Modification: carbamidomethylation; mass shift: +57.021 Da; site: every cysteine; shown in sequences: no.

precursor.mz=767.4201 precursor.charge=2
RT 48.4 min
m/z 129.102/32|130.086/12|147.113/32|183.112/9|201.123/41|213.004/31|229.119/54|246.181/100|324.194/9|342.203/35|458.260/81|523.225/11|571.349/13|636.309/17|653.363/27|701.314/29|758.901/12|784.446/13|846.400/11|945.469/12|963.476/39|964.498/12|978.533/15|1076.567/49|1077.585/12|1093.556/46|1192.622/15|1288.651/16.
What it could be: {"EVLVDGHNVLPDVK": "confident, 99%"}
Precursor error: +3.8 ppm | Backbone bonds with an ion: 9 of 13 | Taxon: Brucella abortus | Precursor neutral mass: 1532.826 Da
Fragment matches:
147.113,y1
246.181,y2
458.260,y4
571.349,y5
784.446,y7
978.533,y9
1093.556,y10
1192.622,y11
653.363,y12++
229.119,b2
342.203,b3
963.476,b9
1076.567,b10
1288.651,b12
129.102,y1-H2O
130.086,y1-NH3
324.194,b3-H2O
846.400,b8-H2O
945.469,b9-H2O
636.309,b12-NH3++
201.123,a2
758.901,precursor-NH3++

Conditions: Taxonomy: Brucella abortus. The peptides result from digestion with trypsin. Recorded on Q Exactive.